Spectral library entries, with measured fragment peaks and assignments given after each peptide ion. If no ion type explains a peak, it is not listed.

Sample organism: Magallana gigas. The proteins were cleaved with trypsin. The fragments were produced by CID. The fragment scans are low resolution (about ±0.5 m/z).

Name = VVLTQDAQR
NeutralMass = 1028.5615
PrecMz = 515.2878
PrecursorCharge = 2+
mass	Height	Ion
171.18	80	a2
175.24	47	y1
199.17	174	b2
303.35	47	y2
374.33	51	y3
407.34	102	y7-H2O 2+
413.50	67	b4
416.33	517	y7 2+
489.34	179	y4
490.43	17	y4 13C
506.56	764	prec-H2O 2+
541.47	43	b5
617.43	224	y5
656.36	41	b6
718.42	484	y6
719.45	37	y6 13C
813.55	31	y7-H2O
814.53	33	y7-NH3
831.49	1000	y7
832.50	66	y7 13C
$$$$
Estimated confidence: 99%

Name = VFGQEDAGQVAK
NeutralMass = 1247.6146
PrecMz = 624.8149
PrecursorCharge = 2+
mass	Height	Ion
218.22	47	y2
219.25	125	a2
247.13	163	b2
317.26	85	y3
432.25	97	b4
502.17	297	y5 or y10 2+
561.28	118	b5
573.46	157	y6
574.39	53	y6 13C
575.65	375	y11 2+
616.12	238	prec-H2O 2+
659.23	26	b6-NH3
676.43	61	b6
677.56	29	b6 13C
688.41	319	y7
689.36	51	y7 13C
729.27	31	b7-H2O
730.38	44	b7-NH3
747.36	52	b7
817.45	547	y8
818.50	119	y8 13C
915.32	70	b9-NH3
932.39	69	b9
933.31	41	b9 13C
945.60	65	y9
1002.49	1000	y10
1003.48	245	y10 13C
1031.43	103	b10
1032.44	46	b10 13C
1102.44	139	b11
1103.54	54	b11 13C
$$$$
Estimated confidence: 99%